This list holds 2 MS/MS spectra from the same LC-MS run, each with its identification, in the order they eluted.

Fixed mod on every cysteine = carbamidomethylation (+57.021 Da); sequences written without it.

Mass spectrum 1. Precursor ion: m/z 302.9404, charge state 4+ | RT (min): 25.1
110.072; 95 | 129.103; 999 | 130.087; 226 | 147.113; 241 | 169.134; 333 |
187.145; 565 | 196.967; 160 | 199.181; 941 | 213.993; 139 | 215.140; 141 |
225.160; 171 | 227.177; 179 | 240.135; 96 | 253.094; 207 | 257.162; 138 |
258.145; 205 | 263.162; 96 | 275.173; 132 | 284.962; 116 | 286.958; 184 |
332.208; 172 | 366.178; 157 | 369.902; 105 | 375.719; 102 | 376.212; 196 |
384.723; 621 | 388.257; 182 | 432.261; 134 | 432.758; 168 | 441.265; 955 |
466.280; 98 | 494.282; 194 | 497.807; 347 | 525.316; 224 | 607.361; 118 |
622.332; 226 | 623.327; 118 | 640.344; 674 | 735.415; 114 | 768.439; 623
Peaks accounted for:
- 147.11: y1
- 275.17: y2
- 388.26: y3
- 525.32: y4
- 263.16: y4(2+)
- 640.34: y5
- 768.44: y6
- 384.72: y6(2+)
- 441.27: y7(2+)
- 497.81: y8(2+)
- 332.21: y8(3+)
- 369.90: y9(3+)
- 215.14: b2
- 129.10: y1-18
- 130.09: y1-17
- 257.16: y2-18
- 258.15: y2-17
- 622.33: y5-18
- 375.72: y6-18(2+)
- 376.21: y6-17(2+)
- 432.26: y7-18(2+)
- 187.15: a2
- 199.18: int. II-28
- 227.18: int. II
- 253.09: int. DH
- 366.18: int. DHL
- 110.07: imm(H)
Assignment: TIIIKDHLQK (very strong, 99%)
Mass error: +3.0 ppm | Backbone bonds with an ion: 9 of 9

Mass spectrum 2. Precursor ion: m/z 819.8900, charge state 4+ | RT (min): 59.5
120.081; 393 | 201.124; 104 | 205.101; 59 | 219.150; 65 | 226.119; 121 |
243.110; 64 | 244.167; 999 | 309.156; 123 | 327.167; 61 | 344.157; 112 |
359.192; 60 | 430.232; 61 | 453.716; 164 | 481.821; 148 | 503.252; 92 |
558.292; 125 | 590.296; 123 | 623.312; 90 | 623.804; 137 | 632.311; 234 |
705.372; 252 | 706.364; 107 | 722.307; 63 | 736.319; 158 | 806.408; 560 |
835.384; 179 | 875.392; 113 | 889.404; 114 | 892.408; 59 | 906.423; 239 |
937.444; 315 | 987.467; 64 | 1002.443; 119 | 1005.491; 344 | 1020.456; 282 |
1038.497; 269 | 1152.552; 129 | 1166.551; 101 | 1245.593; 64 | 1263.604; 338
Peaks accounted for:
- 244.17: y2
- 359.19: y3
- 430.23: y4
- 558.29: y5
- 806.41: y7
- 937.44: y8
- 1038.50: y9
- 1166.55: y11
- 1263.60: y12
- 632.31: y12(2+)
- 201.12: b2
- 736.32: b6
- 835.38: b7
- 906.42: b8
- 1005.49: b9
- 1152.55: b10
- 1245.59: y12-18
- 623.31: y12-18(2+)
- 623.80: y12-17(2+)
- 889.40: b8-17
- 987.47: b9-18
- 226.12: int. PGA
- 243.11: int. NQ
- 327.17: int. PGAT
- 344.16: int. TNQ
- 120.08: imm(F)
Assignment: ISEEYNVAVFVTNQMTADPGATMTFQADPK at M+1 (strong, 90%)
Backbone bonds with an ion: 15 of 29

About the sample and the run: Sample species: Homo sapiens. The protein sample was treated with trypsin for digestion. Fragmentation was carried out by HCD.